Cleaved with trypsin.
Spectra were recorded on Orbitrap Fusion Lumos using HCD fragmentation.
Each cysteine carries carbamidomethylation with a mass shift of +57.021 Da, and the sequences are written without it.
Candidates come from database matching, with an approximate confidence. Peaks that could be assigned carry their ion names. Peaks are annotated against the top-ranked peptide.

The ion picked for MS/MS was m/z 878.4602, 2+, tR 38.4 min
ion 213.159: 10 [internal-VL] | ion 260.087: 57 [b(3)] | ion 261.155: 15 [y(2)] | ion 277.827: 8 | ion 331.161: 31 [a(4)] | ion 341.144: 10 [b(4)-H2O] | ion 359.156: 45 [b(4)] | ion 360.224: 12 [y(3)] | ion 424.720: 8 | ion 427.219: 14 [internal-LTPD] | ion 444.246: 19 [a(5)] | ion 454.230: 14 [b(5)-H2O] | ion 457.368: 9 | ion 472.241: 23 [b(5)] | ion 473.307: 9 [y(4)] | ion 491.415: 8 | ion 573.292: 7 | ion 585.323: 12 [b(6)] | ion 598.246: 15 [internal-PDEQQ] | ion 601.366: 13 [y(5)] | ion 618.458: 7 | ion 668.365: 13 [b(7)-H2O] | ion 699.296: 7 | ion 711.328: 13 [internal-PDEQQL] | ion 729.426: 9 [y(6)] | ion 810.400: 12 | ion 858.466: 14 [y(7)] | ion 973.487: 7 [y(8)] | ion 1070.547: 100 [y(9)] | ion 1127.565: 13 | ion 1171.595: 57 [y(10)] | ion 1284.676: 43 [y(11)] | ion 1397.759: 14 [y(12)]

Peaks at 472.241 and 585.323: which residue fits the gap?
The residue matching the gap of 113.082 is leucine or isoleucine (L/I), residue mass 113.084.

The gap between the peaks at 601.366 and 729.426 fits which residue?
A difference of 128.060 is observed; it matches glutamine (Q), residue mass 128.059.

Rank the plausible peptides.
SGDVLLTPDEQQLVNK [99%]